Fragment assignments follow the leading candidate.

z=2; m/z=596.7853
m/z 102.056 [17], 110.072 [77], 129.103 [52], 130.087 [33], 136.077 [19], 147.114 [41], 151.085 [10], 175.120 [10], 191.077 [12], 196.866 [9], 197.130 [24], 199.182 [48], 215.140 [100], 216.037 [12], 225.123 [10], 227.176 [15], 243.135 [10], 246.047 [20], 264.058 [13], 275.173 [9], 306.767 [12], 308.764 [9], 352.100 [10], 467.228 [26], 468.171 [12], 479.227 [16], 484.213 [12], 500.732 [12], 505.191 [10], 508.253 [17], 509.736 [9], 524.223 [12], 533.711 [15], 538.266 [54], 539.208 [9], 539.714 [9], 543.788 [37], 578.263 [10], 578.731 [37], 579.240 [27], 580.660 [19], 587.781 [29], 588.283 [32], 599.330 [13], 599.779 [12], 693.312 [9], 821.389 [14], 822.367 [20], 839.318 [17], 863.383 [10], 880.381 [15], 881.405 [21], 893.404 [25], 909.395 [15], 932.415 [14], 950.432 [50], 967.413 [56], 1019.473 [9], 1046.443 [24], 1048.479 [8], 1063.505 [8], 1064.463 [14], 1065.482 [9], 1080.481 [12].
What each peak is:
mz,ion
147.114,y1 +K
950.432,y8
1063.505,y9 +I
243.135,b2 +EI
822.367,b7
909.395,b8 +S
1046.443,b9 +H
129.103,y1-H2O
130.087,y1-NH3
932.415,y8-H2O
225.123,b2-H2O
102.056,a1
215.140,a2
881.405,a8
587.781,precursor-H2O++
110.072,immonium H
588.283,precursor-H2O++ M+1
Call: EIESNINSHK, carrying a sodium ion in place of a proton (+21.982 Da) at an undetermined site - strong, 90%
Measured neutral mass: 1191.556 Da

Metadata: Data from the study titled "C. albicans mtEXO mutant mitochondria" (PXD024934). Sample source (organism): Candida albicans. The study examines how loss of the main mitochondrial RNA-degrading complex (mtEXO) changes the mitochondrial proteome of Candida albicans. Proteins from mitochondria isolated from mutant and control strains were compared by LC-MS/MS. Recorded for this sample: material: isolated mitochondria; extract: FASP trypsin digest. The digest was prepared with trypsin. Mass spectrometer: LTQ Orbitrap Elite. Fragmentation method: HCD.